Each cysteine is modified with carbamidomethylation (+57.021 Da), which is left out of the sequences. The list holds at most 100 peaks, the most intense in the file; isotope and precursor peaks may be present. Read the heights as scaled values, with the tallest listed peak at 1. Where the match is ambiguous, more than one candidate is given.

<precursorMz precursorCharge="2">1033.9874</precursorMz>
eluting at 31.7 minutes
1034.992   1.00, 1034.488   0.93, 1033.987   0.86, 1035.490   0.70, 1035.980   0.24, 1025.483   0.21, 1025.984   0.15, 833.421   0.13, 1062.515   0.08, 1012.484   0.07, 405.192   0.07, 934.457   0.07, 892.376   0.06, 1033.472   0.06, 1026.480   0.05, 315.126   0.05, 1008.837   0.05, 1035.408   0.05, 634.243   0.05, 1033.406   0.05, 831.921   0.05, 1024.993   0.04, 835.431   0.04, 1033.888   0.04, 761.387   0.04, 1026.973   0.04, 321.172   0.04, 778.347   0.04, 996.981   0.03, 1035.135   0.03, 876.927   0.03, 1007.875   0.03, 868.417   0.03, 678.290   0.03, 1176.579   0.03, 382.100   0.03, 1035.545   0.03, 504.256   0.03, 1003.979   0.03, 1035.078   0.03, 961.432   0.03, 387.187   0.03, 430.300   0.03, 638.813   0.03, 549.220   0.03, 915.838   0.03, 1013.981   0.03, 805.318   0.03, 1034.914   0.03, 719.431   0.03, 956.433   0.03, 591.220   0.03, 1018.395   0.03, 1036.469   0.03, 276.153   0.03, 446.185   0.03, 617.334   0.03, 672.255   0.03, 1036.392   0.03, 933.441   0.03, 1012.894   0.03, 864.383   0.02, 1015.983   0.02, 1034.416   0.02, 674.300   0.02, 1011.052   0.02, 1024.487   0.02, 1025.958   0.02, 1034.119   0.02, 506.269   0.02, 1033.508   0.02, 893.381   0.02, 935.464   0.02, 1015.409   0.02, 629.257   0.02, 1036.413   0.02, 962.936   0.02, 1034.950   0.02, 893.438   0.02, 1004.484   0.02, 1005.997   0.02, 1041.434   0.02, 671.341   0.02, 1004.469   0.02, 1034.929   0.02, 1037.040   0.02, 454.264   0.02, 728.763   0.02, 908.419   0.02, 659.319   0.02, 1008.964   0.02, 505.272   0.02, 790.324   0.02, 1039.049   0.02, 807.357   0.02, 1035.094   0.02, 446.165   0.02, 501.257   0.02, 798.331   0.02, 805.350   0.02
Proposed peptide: GQEMTSK(+43.01)SLQTDTIVEEK (prob. 85%)
Mods: carbamylation on K7
Chemical formula: C84H143N23O35S
Bonds covered: 12 of 17
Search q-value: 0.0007
Stretches of unproven order: G1-E3, T5-S6, D12-T13, E17-K18
Ions assigned: 276.153 is y2; 405.192 is y3; 504.256 is y4; 617.334 is y5; 833.421 is y7; 934.457 is y8; 1062.515 is y9; 876.927 is y15^2+; 315.126 is b3; 446.165 is b4; 634.243 is b6; 805.350 is b7; 892.376 is b8; 387.187 is y3-H2O; 868.417 is y15-NH3^2+; 996.981 is y17-NH3^2+; 864.383 is a8; 1024.993 is prec-H2O^2+; 1025.483 is prec-NH3^2+; 1033.987 is prec^2+; 446.185 is QTDT internal; 893.381 is b8 isotope; 935.464 is y8 isotope; 1025.984 is prec-NH3^2+ isotope; 1026.480 is prec-NH3^2+ 2nd isotope; 1026.973 is prec-NH3^2+ 3rd isotope; 1034.488 is prec^2+ isotope

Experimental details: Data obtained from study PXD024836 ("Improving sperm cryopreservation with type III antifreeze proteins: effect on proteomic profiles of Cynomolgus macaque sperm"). Recorded for this sample: organism: Macaca fascicularis; material: sperm. Proteins were cut into peptides with trypsin. Instrument used: timsTOF Pro.